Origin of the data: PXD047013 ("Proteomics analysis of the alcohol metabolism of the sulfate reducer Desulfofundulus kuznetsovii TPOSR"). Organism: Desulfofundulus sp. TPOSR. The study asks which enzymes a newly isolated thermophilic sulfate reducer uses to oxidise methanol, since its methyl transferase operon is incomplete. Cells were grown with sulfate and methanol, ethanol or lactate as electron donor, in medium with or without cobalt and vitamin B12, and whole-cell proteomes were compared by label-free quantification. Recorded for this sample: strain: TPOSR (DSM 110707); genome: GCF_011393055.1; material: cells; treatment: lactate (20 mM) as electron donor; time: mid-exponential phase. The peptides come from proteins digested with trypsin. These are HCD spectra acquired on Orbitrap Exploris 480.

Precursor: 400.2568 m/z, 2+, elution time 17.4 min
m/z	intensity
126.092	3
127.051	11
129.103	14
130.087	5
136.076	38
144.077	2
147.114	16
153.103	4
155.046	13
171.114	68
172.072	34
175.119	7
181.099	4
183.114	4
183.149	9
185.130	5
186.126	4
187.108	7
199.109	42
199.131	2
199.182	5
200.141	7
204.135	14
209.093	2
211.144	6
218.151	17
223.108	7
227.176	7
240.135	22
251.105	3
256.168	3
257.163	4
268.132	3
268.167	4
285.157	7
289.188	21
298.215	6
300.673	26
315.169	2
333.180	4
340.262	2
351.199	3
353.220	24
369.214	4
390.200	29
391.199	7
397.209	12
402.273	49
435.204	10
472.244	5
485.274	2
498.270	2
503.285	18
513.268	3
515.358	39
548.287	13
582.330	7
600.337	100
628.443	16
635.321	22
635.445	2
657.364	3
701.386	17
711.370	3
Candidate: GNIILAAK
Reliability: 0.99
Elemental formula: C36H66N10O10
Calculated mass: 798.4963 Da
Backbone bonds with an ion: 6 of 7
From protein: Malate/lactate/ureidoglycolate dehydrogenase, LDH2 family (SAMN02745219_00780, A0A1M6CWV7)
Precursor neutral mass: 798.499 Da
Order not shown by the fragments: G1-N2
Peak assignments:
126.092	3	unknown
127.051	11	unknown
129.103	14	y1-H2O
130.087	5	y1-NH3
136.076	38	unknown
144.077	2	a2
147.114	16	y1
153.103	4	unknown
155.046	13	b2-NH3
171.114	68	unknown
172.072	34	b2
175.119	7	unknown
181.099	4	unknown
183.114	4	unknown
183.149	9	unknown
185.130	5	unknown
186.126	4	unknown
187.108	7	unknown
199.109	42	unknown
199.131	2	unknown
199.182	5	unknown
200.141	7	y2-H2O
204.135	14	unknown
209.093	2	unknown
211.144	6	unknown
218.151	17	y2
223.108	7	unknown
227.176	7	unknown
240.135	22	unknown
251.105	3	unknown
256.168	3	int. LAA
257.163	4	a3
268.132	3	b3-NH3
268.167	4	unknown
285.157	7	b3
289.188	21	y3
298.215	6	int. ILA
300.673	26	unknown
315.169	2	unknown
333.180	4	unknown
340.262	2	int. IIL
351.199	3	unknown
353.220	24	unknown
369.214	4	unknown
390.200	29	unknown
391.199	7	unknown
397.209	12	unknown
402.273	49	y4
435.204	10	unknown
472.244	5	unknown
485.274	2	unknown
498.270	2	unknown
503.285	18	unknown
513.268	3	unknown
515.358	39	y5
548.287	13	unknown
582.330	7	unknown
600.337	100	unknown
628.443	16	y6
635.321	22	unknown
635.445	2	unknown
657.364	3	unknown
701.386	17	unknown
711.370	3	unknown